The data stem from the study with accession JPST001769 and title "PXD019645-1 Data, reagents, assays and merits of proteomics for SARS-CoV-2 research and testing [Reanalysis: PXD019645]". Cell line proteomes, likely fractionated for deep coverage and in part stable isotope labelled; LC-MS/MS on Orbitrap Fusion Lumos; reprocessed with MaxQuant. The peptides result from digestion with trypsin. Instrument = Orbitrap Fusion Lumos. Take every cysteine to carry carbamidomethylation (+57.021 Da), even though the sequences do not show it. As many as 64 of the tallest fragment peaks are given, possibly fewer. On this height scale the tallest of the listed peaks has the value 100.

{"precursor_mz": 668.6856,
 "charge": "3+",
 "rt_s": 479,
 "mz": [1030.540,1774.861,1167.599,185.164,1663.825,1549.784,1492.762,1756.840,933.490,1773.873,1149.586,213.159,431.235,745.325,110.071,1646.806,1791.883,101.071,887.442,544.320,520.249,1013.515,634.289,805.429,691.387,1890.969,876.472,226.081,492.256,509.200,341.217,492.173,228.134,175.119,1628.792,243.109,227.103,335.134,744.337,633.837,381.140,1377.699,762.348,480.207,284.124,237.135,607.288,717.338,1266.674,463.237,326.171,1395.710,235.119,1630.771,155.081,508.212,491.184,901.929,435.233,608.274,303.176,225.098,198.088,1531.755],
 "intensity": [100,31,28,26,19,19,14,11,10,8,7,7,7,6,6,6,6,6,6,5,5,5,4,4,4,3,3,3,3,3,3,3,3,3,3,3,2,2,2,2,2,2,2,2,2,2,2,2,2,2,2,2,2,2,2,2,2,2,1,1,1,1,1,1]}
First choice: LVQNGPEVHPGANFIQQR
Estimated probability: 0.99
Modified residues: none | Chemical formula: C88H138N28O26 | Precursor mass error: +0.6 ppm | Residues the ladder does not order: none
Peak identities:
y1 175.119
y2 303.176
y3 431.235
y4 544.320
y5 691.387
y6 805.429
y7 876.472
y8 933.490
y9 1030.540
y10 1167.599
y11 1266.674
y11²⁺ 633.837
y12 1395.710
y13 1492.762
y14 1549.784
y15 1663.825
y16 1791.883
y17 1890.969
b2 213.159
b3 341.217
y9-NH3 1013.515
y12-H2O 1377.699
y15-NH3 1646.806
y16-H2O 1773.873
y16-NH3 1774.861
y16-H2O²⁺ 887.442
a2 185.164
int. GP 155.081
int. PE 227.103
int. VQ 228.134
int. HP 235.119
int. VH 237.135
int. QN 243.109
int. GPE 284.124
int. PEV 326.171
imm. Q 101.071
imm. H 110.071